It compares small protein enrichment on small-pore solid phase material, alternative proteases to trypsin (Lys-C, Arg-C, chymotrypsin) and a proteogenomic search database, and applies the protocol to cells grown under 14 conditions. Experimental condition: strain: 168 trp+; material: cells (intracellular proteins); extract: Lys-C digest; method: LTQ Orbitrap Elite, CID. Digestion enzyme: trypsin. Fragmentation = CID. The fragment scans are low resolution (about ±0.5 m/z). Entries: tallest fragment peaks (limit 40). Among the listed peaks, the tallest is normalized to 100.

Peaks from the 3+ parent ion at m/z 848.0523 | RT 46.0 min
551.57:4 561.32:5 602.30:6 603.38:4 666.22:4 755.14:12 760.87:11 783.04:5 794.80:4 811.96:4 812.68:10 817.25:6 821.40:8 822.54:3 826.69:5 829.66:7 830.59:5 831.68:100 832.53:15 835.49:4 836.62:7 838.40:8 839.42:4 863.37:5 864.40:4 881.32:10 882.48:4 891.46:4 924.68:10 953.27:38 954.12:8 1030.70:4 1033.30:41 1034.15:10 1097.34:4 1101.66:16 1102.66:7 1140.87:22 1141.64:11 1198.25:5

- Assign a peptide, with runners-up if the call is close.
  FDSQC[Carbamidomethyl]GWPSFTKPIEEEVEEK
Assignment confidence: 99%

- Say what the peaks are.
  - 760.87: y19+++ or b13-H2O++
- 783.04: y13++
- 831.68: y14++
- 863.37: b7-H2O
- 881.32: b7
- 882.48: b7 13C
- 891.46: y7
- 924.68: y15++
- 953.27: y16++
- 1033.30: y17++
- 1101.66: y9
- 1102.66: y9 13C
- 1140.87: y19++
- 1198.25: y20++